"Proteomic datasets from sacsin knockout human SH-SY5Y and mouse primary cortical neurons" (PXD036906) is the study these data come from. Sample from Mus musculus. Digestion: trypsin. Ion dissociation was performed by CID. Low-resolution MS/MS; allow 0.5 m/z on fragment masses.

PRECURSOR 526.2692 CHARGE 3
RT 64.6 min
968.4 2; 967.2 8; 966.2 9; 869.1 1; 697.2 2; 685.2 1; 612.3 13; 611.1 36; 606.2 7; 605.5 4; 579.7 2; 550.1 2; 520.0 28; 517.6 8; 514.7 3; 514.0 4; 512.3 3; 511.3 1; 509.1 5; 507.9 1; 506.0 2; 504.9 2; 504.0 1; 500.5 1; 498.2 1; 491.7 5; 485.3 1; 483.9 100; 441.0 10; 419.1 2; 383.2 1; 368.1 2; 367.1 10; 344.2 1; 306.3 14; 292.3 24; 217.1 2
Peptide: [TMT6plex]-HPFPGDFMFPR
Estimated probability: 99%
Precursor mass error: -0.1 ppm; Bond coverage: 5 of 10; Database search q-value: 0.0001; Residues whose order the peaks leave open: P2-F3, P4-D6, F9-R11
Identified fragments: 306.3 = b(3)++ | 367.1 = b(1)+ | 368.1 = b(1)+ 13C | 419.1 = y(3)+ | 441.0 = b(6)++ | 483.9 = y(8)++ | 514.0 = b(7)++ | 550.1 = y(4)+ | 579.7 = b(8)++ | 606.2 = y(10)++ | 611.1 = b(3)+ | 612.3 = b(3)+ 13C | 697.2 = y(5)+ | 966.2 = y(8)+